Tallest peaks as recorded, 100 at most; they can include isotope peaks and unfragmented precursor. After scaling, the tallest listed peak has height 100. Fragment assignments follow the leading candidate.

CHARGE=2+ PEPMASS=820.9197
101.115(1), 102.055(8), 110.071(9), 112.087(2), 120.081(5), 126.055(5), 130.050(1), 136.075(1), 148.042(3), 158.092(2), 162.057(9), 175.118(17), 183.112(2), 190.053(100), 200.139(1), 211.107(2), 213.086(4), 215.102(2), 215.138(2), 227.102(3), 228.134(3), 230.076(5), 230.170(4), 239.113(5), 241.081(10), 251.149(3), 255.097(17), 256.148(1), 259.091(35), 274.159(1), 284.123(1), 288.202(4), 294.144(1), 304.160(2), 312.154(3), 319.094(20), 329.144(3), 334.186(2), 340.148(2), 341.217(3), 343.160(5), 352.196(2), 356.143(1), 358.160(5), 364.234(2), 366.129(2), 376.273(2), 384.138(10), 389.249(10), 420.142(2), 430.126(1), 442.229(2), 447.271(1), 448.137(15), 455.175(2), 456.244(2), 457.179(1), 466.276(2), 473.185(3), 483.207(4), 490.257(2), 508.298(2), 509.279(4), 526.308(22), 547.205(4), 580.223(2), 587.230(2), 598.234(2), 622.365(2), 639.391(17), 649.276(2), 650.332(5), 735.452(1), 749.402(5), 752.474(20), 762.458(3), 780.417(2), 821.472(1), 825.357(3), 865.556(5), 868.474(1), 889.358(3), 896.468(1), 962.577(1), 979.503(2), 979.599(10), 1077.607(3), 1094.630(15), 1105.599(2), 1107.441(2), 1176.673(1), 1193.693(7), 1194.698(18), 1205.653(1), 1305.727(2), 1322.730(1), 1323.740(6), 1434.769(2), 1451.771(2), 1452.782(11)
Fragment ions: 175.118 -> y1 +R | 288.202 -> y2 +L | 389.249 -> y3 +T | 526.308 -> y4 +H | 639.391 -> y5 +I | 752.474 -> y6 +I | 865.556 -> y7 +I | 979.599 -> y8 +N | 1094.630 -> y9 +D | 1193.693 -> y10 +V | 1322.730 -> y11 +E | 1451.771 -> y12 +E | 190.053 -> b1 +(ac)-M(ox) | 319.094 -> b2 +E | 448.137 -> b3 +E | 547.205 -> b4 +V | 889.358 -> b7 +DNI | 158.092 -> y1-NH3 | 508.298 -> y4-H2O | 509.279 -> y4-NH3 | 622.365 -> y5-NH3 | 735.452 -> y6-NH3 | 962.577 -> y8-NH3 | 1077.607 -> y9-NH3 | 1176.673 -> y10-NH3 | 255.097 -> b2-CH4SO | 384.138 -> b3-CH4SO | 430.126 -> b3-H2O | 483.207 -> b4-CH4SO | 598.234 -> b5-CH4SO | 825.357 -> b7-CH4SO | 162.057 -> a1 | 420.142 -> a3 | 200.139 -> int. NI-CO | 215.102 -> int. VD | 215.138 -> int. TL | 228.134 -> int. NI | 230.076 -> int. DN | 239.113 -> int. HT | 241.081 -> int. EE-H2O | 251.149 -> int. IH | 259.091 -> int. EE | 329.144 -> int. VDN | 334.186 -> int. IHT-H2O | 340.148 -> int. EEV-H2O | 341.217 -> int. NII | 343.160 -> int. DNI | 352.196 -> int. IHT | 358.160 -> int. EEV | 364.234 -> int. IIH | 442.229 -> int. VDNI | 456.244 -> int. DNII | 473.185 -> int. EEVD | 102.055 -> imm E | 110.071 -> imm H | 112.087 -> imm R-NH3
Likeliest peptide: (ac)-M(ox)EEVDNIIIHTLR
ID confidence: 0.99
Close rivals: none close
Mods: acetylation on the N-terminus and oxidation on M1; Calculated monoisotopic mass: 1639.8240 Da; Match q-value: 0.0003; Source protein: Coiled-coil domain-containing protein 22 homolog (v1g180167, A7RNG8); Taxon: Nematostella vectensis; Residues whose order the peaks leave open: none

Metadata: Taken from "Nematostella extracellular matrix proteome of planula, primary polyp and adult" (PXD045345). Species sampled: Nematostella vectensis. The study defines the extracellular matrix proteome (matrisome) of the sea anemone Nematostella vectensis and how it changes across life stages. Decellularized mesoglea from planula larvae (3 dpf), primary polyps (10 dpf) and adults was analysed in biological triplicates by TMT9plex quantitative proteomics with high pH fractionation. Peptides were produced with trypsin as the protease. Instrument = Q Exactive.